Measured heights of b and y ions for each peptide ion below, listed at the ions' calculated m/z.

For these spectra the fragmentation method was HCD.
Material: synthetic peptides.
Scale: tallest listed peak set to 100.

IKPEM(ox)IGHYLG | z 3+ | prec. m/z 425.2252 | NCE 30
1. 1032.48/12 (y9)
2. 935.43/5 (y8)
3. 922.48/23 (b8)
4. 806.39/9 (y7)
5. 785.42/7 (b7)
6. 659.35/20 (y6)
7. 615.32/15 (b5)
8. 580.79/83 (y10^2)
9. 546.27/47 (y5)
10. 543.28/48 (b9^2)
11. 516.74/38 (y9^2)
12. 489.25/11 (y4)
13. 468.28/5 (b4)
14. 461.74/100 (b8^2)
15. 352.19/26 (y3)
16. 308.16/49 (b5^2)
17. 242.19/68 (b2)
18. 189.12/57 (y2)

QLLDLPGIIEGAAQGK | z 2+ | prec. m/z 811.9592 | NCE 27
1. 1381.77/11 (y14)
2. 1268.68/48 (y13)
3. 1149.65/3 (b11)
4. 1040.57/47 (y11)
5. 963.59/4 (b9)
6. 850.50/5 (b8)
7. 773.42/6 (y8)
8. 691.39/3 (y14^2)
9. 660.33/27 (y7)
10. 583.34/92 (b5)
11. 531.29/25 (y6)
12. 520.79/3 (y11^2)
13. 474.27/4 (y5)
14. 470.26/37 (b4)
15. 403.23/16 (y4)
16. 355.23/100 (b3)
17. 332.19/9 (y3)
18. 242.15/100 (b2)
19. 204.13/13 (y2)
20. 147.11/4 (y1)

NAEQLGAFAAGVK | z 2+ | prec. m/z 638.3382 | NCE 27
1. 1090.59/20 (y11)
2. 961.55/29 (y10)
3. 833.49/45 (y9)
4. 720.40/100 (y8)
5. 663.38/11 (y7)
6. 592.35/15 (y6)
7. 556.27/17 (b5)
8. 545.80/3 (y11^2)
9. 445.28/8 (y5)
10. 443.19/18 (b4)
11. 374.24/4 (y4)
12. 315.13/25 (b3)
13. 303.20/7 (y3)
14. 186.09/35 (b2)
15. 147.11/11 (y1)

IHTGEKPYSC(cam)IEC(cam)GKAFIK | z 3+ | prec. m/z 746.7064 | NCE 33
1. 1572.75/32 (y13)
2. 1312.64/10 (y11)
3. 1225.61/12 (y10)
4. 1065.58/13 (y9)
5. 1063.01/11 (y18^2)
6. 994.48/32 (y17^2)
7. 952.49/28 (y8)
8. 943.96/11 (y16^2)
9. 823.45/28 (y7)
10. 786.88/12 (y13^2)
11. 407.27/11 (y3)
12. 352.20/12 (b3)
13. 251.15/100 (b2)
14. 147.11/25 (y1)

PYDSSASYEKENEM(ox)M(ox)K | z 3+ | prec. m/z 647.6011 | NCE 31
1. 1320.54/6 (y10)
2. 1257.53/7 (b11)
3. 1233.51/5 (y9)
4. 1070.45/11 (y8)
5. 1000.39/8 (b9)
6. 941.41/22 (y7)
7. 922.37/59 (y15^2)
8. 840.84/100 (y14^2)
9. 813.31/31 (y6)
10. 783.33/48 (y13^2)
11. 750.81/5 (b13^2)
12. 739.81/17 (y12^2)
13. 696.29/13 (y11^2)
14. 684.27/24 (y5)
15. 660.78/11 (y10^2)
16. 629.27/18 (b11^2)
17. 621.25/30 (b6)
18. 617.26/10 (y9^2)
19. 570.23/8 (y4)
20. 550.21/6 (b5)
21. 535.73/6 (y8^2)
22. 471.21/19 (y7^2)
23. 463.18/23 (b4)
24. 441.18/23 (y3)
25. 376.15/86 (b3)
26. 294.15/26 (y2)
27. 261.12/96 (b2)
28. 147.11/23 (y1)

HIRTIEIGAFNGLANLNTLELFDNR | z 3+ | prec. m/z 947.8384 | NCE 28
1. 1589.83/4 (y14)
2. 1532.81/4 (y13)
3. 1493.82/8 (b14)
4. 1422.79/8 (b13)
5. 1419.72/34 (y12)
6. 1348.69/35 (y11)
7. 1309.70/9 (b12)
8. 1252.68/8 (b11)
9. 1234.64/23 (y10)
10. 1146.13/5 (b21^2)
11. 1138.64/15 (b10)
12. 1121.56/62 (y9)
13. 1089.59/12 (b20^2)
14. 1025.07/4 (b19^2)
15. 1007.52/42 (y8)
16. 991.57/22 (b9)
17. 968.52/14 (b18^2)
18. 925.97/3 (y16^2)
19. 920.53/9 (b8)
20. 918.00/13 (b17^2)
21. 906.47/23 (y7)
22. 863.51/15 (b7)
23. 860.98/42 (b16^2)
24. 804.44/46 (b15^2)
25. 795.42/4 (y14^2)
26. 793.38/37 (y6)
27. 750.43/14 (b6)
28. 747.41/42 (b14^2)
29. 711.90/43 (b13^2)
30. 710.36/3 (y12^2)
31. 664.34/31 (y5)
32. 655.35/100 (b12^2)
33. 626.84/27 (b11^2)
34. 621.38/4 (b5)
35. 569.82/17 (b10^2)
36. 551.26/27 (y4)
37. 496.29/27 (b9^2)
38. 460.77/7 (b8^2)
39. 432.26/5 (b7^2)
40. 407.25/2 (b3)
41. 404.19/15 (y3)
42. 375.72/3 (b6^2)
43. 289.16/34 (y2)
44. 251.15/6 (b2)
45. 175.12/7 (y1)

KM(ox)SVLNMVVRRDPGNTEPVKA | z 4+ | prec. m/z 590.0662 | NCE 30
1. 972.49/9 (b17^2)
2. 919.47/6 (b8)
3. 912.48/11 (y9)
4. 743.72/17 (y20^3)
5. 723.39/11 (b12^2)
6. 714.04/100 (b19^3)
7. 694.71/16 (y19^3)
8. 689.37/5 (b6)
9. 681.02/49 (b18^3)
10. 665.70/4 (y18^3)
11. 648.66/52 (b17^3)
12. 605.65/10 (b16^3)
13. 571.97/3 (b15^3)
14. 482.60/34 (b12^3)
15. 414.27/5 (y4)
16. 276.14/4 (b2)
17. 272.16/4 (y5^2)
18. 218.15/39 (y2)